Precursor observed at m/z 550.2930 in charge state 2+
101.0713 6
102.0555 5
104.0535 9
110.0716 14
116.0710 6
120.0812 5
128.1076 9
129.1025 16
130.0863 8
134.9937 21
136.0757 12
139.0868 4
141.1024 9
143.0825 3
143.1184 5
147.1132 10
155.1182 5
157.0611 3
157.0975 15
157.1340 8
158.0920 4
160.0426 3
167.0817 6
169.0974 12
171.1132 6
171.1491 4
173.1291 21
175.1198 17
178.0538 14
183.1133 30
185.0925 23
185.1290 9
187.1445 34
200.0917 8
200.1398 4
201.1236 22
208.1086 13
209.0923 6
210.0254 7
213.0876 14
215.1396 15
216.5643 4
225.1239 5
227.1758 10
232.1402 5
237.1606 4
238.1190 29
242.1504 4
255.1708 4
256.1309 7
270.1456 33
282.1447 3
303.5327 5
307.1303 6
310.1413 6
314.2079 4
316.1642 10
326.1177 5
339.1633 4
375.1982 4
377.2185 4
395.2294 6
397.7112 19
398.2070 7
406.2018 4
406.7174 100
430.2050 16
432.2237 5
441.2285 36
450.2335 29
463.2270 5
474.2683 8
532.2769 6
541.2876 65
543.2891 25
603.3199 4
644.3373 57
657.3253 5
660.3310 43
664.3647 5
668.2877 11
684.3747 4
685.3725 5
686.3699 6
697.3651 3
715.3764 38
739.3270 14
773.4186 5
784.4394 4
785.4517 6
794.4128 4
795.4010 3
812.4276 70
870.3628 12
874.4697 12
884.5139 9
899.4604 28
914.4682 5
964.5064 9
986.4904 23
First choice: QPTIGEVAER
Probability correct: 0.90
Modifications: none | Molecular formula: C46H78N14O17 | Mass error: +4.1 ppm | Bonds covered: 7 of 9 | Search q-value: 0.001 | Observed mass: 1098.571 Da | Order taken from the database: Q1-P2, A8-E9
Peak annotations:
- a1, 101.0713
- Imm-E, 102.0555
- y1-NH3, 158.0920
- y1, 175.1198
- b2-H2O, 208.1086
- b2-NH3, 209.0923
- b3-NH3, 310.1413
- y3, 375.1982
- y4, 474.2683
- precursor-H2O^2+, 541.2876
- y5, 603.3199
- y6, 660.3310
- y7, 773.4186
- y8, 874.4697

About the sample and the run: The biological material was derived from Cohnella sp. Sample details: strain: 56 VKM B-36720; genome: JAZDQE000000000; material: culture supernatant (secretome); extract: in-gel tryptic digest. Digestion protease: trypsin. How were the spectra acquired? On Q Exactive HF, using HCD.